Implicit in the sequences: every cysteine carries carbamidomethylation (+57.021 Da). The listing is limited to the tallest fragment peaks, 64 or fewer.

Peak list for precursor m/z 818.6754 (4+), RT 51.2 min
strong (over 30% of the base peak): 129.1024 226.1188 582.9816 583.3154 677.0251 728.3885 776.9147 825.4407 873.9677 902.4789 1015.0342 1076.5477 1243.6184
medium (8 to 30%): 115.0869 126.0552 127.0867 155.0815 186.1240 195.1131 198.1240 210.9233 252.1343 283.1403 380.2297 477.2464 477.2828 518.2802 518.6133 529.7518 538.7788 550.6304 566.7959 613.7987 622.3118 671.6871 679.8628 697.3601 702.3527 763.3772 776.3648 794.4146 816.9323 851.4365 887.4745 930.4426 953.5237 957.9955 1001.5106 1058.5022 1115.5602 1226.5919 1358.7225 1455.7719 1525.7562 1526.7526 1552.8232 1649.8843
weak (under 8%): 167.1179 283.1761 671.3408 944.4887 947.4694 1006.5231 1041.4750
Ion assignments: 252.1343 (y(5) 2+), 697.3601 (y(7)), 794.4146 (y(8)), 851.4365 (y(9)), 1076.5477 (y(11)), 538.7788 (y(11) 2+), 1358.7225 (y(14)), 679.8628 (y(14) 2+), 1455.7719 (y(15)), 728.3885 (y(15) 2+), 1552.8232 (y(16)), 776.9147 (y(16) 2+), 518.2802 (y(16) 3+), 1649.8843 (y(17)), 825.4407 (y(17) 2+), 550.6304 (y(17) 3+), 873.9677 (y(18) 2+), 582.9816 (y(18) 3+), 902.4789 (y(19) 2+), 1015.0342 (y(21) 2+), 677.0251 (y(21) 3+), 186.1240 (b(2)), 283.1761 (b(3)), 887.4745 (b(9)), 944.4887 (b(10)), 1001.5106 (b(11)), 1115.5602 (b(12)), 1243.6184 (b(13)), 622.3118 (b(13) 2+), 1525.7562 (b(16)), 763.3772 (b(16) 2+), 129.1024 (y(1)-H2O), 816.9323 (y(17)-NH3 2+), 957.9955 (y(20)-NH3 2+), 1006.5231 (y(21)-NH3 2+), 226.1188 (b(5)-NH3 2+), 1226.5919 (b(13)-NH3), 613.7987 (b(13)-NH3 2+), 127.0867 (int GP-CO), 155.0815 (int GP), 167.1179 (int PP-CO), 195.1131 (int PP), 283.1403 (int PQG), 380.2297 (int PPGK), 477.2464 (int PQGPP), 477.2828 (int PPPGK), 518.6133 (y(16) 3+ 13C), 583.3154 (y(18) 3+ 13C), 1526.7526 (b(16) 13C)
Sequence: GKPQGPPPQGGNQPQGPPPPPGKPQGPPPQGGNK - confident, 99%
Mods: none | Elemental formula: C144H223N45O43 | Monoisotopic mass: 3270.6646 Da | Explained intensity: 89% | Residues the ladder does not order: G1-K2, Q4-Q9, P14-Q15, P21-K23, P24-Q25, Q30-K34

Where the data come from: The biological source of the sample is Homo sapiens. Conditions of this sample: material: stimulated saliva; extract: LysC and trypsin digest; method: nano-LC C18 reversed phase, Q Exactive HF, top12 DDA HCD. Fragmentation by HCD.